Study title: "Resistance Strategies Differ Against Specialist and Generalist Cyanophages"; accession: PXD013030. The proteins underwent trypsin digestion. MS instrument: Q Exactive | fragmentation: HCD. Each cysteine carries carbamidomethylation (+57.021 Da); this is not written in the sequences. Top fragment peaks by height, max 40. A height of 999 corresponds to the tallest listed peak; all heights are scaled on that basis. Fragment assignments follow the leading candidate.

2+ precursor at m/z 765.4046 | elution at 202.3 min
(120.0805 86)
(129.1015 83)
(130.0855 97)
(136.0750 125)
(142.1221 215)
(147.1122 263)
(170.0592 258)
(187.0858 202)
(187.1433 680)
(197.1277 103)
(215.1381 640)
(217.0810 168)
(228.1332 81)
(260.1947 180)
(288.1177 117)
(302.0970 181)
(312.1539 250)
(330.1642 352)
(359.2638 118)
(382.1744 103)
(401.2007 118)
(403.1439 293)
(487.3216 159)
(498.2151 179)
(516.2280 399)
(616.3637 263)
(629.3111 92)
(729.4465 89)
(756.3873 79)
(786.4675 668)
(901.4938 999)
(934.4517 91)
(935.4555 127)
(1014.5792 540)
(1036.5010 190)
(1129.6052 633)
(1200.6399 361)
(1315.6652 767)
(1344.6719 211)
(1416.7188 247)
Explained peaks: 147.1122 -> y1, 260.1947 -> y2, 359.2638 -> y3, 487.3216 -> y4, 616.3637 -> y5, 729.4465 -> y6, 786.4675 -> y7, 901.4938 -> y8, 1014.5792 -> y9, 1129.6052 -> y10, 1200.6399 -> y11, 1315.6652 -> y12, 1416.7188 -> y13, 215.1381 -> b2, 330.1642 -> b3, 401.2007 -> b4, 516.2280 -> b5, 629.3111 -> b6, 129.1015 -> y1-H2O, 130.0855 -> y1-NH3, 197.1277 -> b2-H2O, 312.1539 -> b3-H2O, 498.2151 -> b5-H2O, 187.1433 -> a2, 217.0810 -> internal-TD, 228.1332 -> internal-QV, 288.1177 -> internal-TDA, 302.0970 -> internal-DAD, 403.1439 -> internal-TDAD
Putative IDs: {"ITDADLDGLEQVLK": "near certain, 99%"}
Molecular formula: C66H112N16O25
Monoisotopic mass: 1528.7985 Da
Error: -2.5 ppm
Observed mass: 1528.795 Da
Order taken from the database: none